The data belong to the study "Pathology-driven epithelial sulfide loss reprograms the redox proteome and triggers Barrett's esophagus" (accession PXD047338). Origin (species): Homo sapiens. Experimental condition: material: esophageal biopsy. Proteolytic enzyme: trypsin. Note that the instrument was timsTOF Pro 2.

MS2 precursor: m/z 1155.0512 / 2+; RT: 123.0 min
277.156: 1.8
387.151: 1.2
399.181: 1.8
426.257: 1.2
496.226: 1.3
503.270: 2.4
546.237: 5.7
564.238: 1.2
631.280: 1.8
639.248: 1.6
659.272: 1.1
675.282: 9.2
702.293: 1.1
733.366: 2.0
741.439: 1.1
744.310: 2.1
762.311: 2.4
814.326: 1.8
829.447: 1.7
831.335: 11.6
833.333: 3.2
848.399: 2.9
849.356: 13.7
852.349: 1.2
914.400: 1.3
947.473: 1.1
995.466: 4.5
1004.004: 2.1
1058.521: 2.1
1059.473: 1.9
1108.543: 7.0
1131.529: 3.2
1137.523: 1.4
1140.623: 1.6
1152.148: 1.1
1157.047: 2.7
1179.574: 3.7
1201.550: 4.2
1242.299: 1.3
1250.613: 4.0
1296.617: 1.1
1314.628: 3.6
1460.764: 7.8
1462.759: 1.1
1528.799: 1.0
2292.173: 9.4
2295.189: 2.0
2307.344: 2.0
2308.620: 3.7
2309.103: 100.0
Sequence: SDTLEESSPIAAIFDTENLEK
Confidence in the match: near certain, 99%
Mods: none
Intensity explained: 37%
Cleavages seen: 11 of 20
Species: Homo sapiens
Termini: one end was not made by the enzyme
Order not shown by the fragments: S1-E5, P9-I10, T16-E17, N18-K21
Assignments: 399.181 = b4-H2O | 503.270 = y4 | 546.237 = b5 | 675.282 = b6 | 733.366 = y6 | 744.310 = b7-H2O | 762.311 = b7 | 831.335 = b8-H2O | 848.399 = y7 | 849.356 = b8 | 995.466 = y8 | 1059.473 = b10 | 1108.543 = y9 | 1179.574 = y10 | 1201.550 = b12 | 1250.613 = y11 | 1296.617 = b13-H2O | 1314.628 = b13 | 1460.764 = y13